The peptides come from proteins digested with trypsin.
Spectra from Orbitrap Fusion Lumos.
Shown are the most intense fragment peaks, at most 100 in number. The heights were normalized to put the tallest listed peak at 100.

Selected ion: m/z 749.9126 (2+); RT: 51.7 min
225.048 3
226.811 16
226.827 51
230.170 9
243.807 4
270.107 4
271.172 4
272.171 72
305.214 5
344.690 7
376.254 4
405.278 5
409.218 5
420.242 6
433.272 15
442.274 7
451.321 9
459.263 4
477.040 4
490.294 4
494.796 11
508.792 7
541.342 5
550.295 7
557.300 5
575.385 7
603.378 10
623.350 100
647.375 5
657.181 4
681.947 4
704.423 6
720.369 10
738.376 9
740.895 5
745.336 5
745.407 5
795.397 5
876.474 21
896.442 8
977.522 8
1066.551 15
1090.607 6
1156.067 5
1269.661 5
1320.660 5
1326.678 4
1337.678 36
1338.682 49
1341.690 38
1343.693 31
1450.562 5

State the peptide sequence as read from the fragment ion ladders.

A precursor at m/z 749.9126 with charge 2+ means a neutral mass of 1497.811 Da.

y ladder, read from the C-terminal end, beginning with water plus a proton (19.018):
y? 409.218: +390.200 = a stretch of undetermined residues
y? 623.350: +214.132 = perhaps L/I + T (order unknown)
y? 738.376: +115.026 = tentatively D
y? 795.397: +57.021 = G
y? 896.442: +101.045 = T
y? 1066.551: +170.109 = perhaps A + V, or G + L/I (order unknown)
Last y ion to whole peptide (MH+): 432.27 = Q with the terminal +304.21

b series (read from the N-terminus; start 1.007, a proton):
b1 433.272: +432.265 = Q with the terminal +304.21
b2 490.294: +57.022 = G
b3 603.378: +113.084 = L/I
b4 704.423: +101.045 = T
b6 876.474: +172.051 = perhaps D + G (order unknown)
b7 977.522: +101.048 = T
b8 1090.607: +113.085 = L/I
MH+ minus water minus the last b ion: 390.20 = a stretch of undetermined residues

Putting the steps together: (tmtpro)-QGLTG[115.026]TL[390.200]. This is not a full sequence. Leu and Ile weigh the same, so both are written L.

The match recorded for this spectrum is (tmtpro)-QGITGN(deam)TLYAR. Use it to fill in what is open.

115.026 = N(deam) (calculated 115.027)
390.200 = YAR (calculated 390.202)
The peptide's calculated mass is 1497.811 Da.

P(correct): 99%
Marked peaks:
  305.214 cleaved tag
  405.278 a1
  409.218 y3
  433.272 b1
  490.294 b2
  575.385 a3
  603.378 b3
  623.350 y5
  704.423 b4
  720.369 y6-H2O
  738.376 y6
  795.397 y7
  876.474 b6
  896.442 y8
  977.522 b7
  1066.551 y10
  1090.607 b8